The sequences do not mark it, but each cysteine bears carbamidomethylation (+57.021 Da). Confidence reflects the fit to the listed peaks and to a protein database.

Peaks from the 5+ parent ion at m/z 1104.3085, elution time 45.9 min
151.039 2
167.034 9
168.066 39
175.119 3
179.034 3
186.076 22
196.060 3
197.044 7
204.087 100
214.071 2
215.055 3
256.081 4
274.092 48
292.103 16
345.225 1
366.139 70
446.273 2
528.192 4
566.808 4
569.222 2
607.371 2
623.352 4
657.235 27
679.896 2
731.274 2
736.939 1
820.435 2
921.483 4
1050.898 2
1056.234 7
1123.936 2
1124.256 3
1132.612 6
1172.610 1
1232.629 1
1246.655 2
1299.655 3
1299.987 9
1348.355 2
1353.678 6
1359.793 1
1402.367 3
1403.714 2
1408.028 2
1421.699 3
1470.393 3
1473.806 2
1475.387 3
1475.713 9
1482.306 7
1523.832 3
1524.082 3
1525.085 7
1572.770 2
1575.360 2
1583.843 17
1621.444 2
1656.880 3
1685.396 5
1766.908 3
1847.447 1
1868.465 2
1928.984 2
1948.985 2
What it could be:
1) LSLHRPALEDLLLGSEAN[Glycan:HexNAc5Hex5Fuc1NeuAc2]LTCTLTGLR, probability 90%
Mods: an N-glycan of composition HexNAc5Hex5Fuc1NeuAc2 on N18
Chemical formula: C226H378N44O111S
Explained intensity: 78%
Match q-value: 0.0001
Order taken from the database: L1-R5, P6-D10, L13-L19, C21-L23, G25-L26
What each peak is:
oxonium HexNAc-2H2O: 168.066
y1: 175.119
oxonium HexNAc-H2O: 186.076
oxonium HexNAc: 204.087
oxonium NeuAc-H2O: 274.092
oxonium NeuAc: 292.103
y3: 345.225
oxonium HexHexNAc: 366.139
y4: 446.273
oxonium Hex2HexNAc: 528.192
b10^2+: 566.808
b5: 607.371
b11^2+: 623.352
oxonium HexHexNAcNeuAc: 657.235
b12^2+: 679.896
y7: 820.435
y8: 921.483
Y1^3+: 1056.234
b10: 1132.612
Y2+Fuc^3+: 1172.610
y14-NH3: 1475.713
Y0^2+: 1482.306
Y1^2+: 1583.843
Y1+Fuc^2+: 1656.880
Y2^2+: 1685.396
Y4^2+: 1847.447

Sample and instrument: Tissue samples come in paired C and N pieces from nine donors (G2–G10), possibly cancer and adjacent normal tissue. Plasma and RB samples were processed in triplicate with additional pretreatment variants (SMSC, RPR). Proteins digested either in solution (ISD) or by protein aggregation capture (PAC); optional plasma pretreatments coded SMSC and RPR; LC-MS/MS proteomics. Experimental condition: material: plasma. Enzymatic digestion was performed using trypsin. Dissociation method: HCD.